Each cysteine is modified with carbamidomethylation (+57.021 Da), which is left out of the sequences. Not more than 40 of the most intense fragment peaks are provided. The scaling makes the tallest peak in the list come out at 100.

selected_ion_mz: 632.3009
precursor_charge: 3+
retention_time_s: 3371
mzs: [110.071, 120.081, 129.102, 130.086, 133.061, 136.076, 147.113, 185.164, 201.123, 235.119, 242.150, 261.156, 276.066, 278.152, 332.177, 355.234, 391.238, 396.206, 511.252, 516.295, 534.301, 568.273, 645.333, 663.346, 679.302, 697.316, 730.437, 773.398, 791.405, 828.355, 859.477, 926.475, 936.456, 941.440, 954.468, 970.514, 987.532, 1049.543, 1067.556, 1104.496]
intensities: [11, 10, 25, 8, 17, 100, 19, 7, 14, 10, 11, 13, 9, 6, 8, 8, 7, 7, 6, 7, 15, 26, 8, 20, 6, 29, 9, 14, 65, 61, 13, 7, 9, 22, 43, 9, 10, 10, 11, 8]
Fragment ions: y1 +K 147.113; y2 +N 261.156; y4 +SY 511.252; y5 +G 568.273; y6 +E 697.316; y7 +M 828.355; y8 +L 941.440; y9 +Y 1104.496; b2 +HP 235.119; b5 +VSL 534.301; b6 +E 663.346; b6(2+) 332.177; b7 +Q 791.405; b7(2+) 396.206; b8 +Y 954.468; b9 +L 1067.556; y1-18 129.102; y1-17 130.086; y6-18 679.302; b5-18 516.295; b6-18 645.333; b7-18 773.398; b8-18 936.456; b9-18 1049.543; a8 926.475; SL internal 201.123; Imm-H 110.071; Imm-Y 136.076
Peptide: HPVSLEQYLMEGSYNK
Confidence in the match: 0.90
Modified residues: none
Chemical formula: C84H127N21O27S
Mass error: -6.4 ppm
Share of listed intensity explained: 83%
Backbone bonds with an ion: 11 of 15
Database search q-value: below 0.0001

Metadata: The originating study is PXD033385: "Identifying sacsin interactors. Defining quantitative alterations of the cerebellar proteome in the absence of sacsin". Organisms in this study: Homo sapiens and Mus musculus. Conditions of this sample: strain: C57BL/6; material: cerebellum; genotype: wild type; extract: whole tissue lysate (8 M urea); method: Orbitrap Exploris 480. Digestion protease: trypsin. How were the ions fragmented? By HCD.